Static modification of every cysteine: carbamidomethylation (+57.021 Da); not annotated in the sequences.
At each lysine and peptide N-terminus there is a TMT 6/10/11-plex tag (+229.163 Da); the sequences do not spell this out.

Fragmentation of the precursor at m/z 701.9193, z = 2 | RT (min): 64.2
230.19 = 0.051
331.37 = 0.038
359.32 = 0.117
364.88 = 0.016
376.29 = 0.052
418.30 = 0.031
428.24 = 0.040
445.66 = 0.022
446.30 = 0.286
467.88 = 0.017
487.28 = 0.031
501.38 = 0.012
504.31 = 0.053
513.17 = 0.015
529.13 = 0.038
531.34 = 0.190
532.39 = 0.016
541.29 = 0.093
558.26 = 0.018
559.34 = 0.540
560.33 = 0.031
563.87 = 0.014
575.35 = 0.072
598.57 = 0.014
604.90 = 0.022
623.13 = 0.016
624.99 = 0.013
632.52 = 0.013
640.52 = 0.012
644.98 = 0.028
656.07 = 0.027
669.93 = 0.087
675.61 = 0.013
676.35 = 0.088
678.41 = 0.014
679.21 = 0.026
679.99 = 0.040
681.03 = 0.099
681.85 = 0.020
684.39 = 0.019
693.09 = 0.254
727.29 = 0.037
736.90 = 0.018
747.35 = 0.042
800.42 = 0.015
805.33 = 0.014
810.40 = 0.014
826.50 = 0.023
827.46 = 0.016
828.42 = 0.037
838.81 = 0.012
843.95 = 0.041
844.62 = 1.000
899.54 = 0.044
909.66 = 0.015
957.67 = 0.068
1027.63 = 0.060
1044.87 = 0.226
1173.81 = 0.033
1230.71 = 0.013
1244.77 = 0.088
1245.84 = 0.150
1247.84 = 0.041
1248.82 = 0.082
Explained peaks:
m/z 376.29: y1+
m/z 504.31: y2+
m/z 575.35: y3+
m/z 676.35: y4+
m/z 747.35: y5+
m/z 844.62: y6+
m/z 957.67: y7+
m/z 1044.87: y8+
m/z 359.32: b1+
m/z 446.30: b2+
m/z 559.34: b3+
m/z 727.29: b5+
m/z 828.42: b6+
m/z 899.54: b7+
m/z 487.28: y2-NH3+
m/z 826.50: y6-H2O+
m/z 428.24: b2-H2O+
m/z 541.29: b3-H2O+
m/z 331.37: a1+
m/z 418.30: a2+
m/z 531.34: a3+
m/z 693.09: prec-H2O++
m/z 560.33: b3+ isotope
Ranking:
1. ESIPATAQK [very high]
Mods: only the fixed ones; Chemical formula: C56[13C]8H109N13[15N]2O19; Bond coverage: 8 of 8; From protein: Polycystin cation channel PKD1/PKD2 domain-containing protein (PAPYR_1411, A0ABQ8USV5); Position in protein: 726-734; Protein's organism: Paratrimastix pyriformis; Neutral mass: 1401.824 Da

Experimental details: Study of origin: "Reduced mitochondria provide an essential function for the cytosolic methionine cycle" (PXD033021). The material is from Paratrimastix pyriformis. Digestion: trypsin. For these measurements the instrument was Orbitrap Fusion and fragmentation was done by CID. Expect fragment mass errors of up to 0.5 m/z.